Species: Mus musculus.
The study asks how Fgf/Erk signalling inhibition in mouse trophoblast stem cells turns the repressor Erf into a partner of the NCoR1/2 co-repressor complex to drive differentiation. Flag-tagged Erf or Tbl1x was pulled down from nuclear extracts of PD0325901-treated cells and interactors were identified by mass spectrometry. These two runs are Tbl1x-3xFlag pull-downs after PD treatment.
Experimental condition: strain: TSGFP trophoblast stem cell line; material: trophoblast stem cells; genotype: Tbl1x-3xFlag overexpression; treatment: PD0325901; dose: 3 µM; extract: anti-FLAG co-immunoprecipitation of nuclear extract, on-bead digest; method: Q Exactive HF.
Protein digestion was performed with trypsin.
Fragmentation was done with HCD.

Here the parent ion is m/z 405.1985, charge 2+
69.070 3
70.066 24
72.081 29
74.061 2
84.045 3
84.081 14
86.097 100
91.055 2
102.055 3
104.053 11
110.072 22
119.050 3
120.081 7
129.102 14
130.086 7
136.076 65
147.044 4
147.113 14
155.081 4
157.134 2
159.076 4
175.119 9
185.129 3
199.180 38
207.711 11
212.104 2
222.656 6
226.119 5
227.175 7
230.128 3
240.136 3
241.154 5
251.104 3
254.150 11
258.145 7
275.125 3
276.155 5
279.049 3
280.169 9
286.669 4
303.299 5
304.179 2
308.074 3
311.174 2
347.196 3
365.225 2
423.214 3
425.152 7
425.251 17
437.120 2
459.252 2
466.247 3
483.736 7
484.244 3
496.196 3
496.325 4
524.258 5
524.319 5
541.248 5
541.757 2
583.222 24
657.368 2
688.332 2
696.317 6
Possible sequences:
1. ILSAC[+45.9877]EK (confident, 99%)
Formula: C33H60N8O11S2
Precursor error: +0.2 ppm
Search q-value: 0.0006
Protein match: Coatomer subunit alpha (Copa, Q8CIE6)
Species: Mus musculus
Neutral mass: 808.382 Da
Residues the ladder does not order: S3-A4
Peak assignments: imm(E-18) 84.045, imm(K-17) 84.081, imm(L/I) 86.097, imm(E) 102.055, y1-18 129.102, y1-17 130.086, y1 147.113, a2 199.180, b2 227.175, y2-18 258.145, y2 276.155, internal SAC[+45.9877] 308.074, y3 425.152, y5 583.222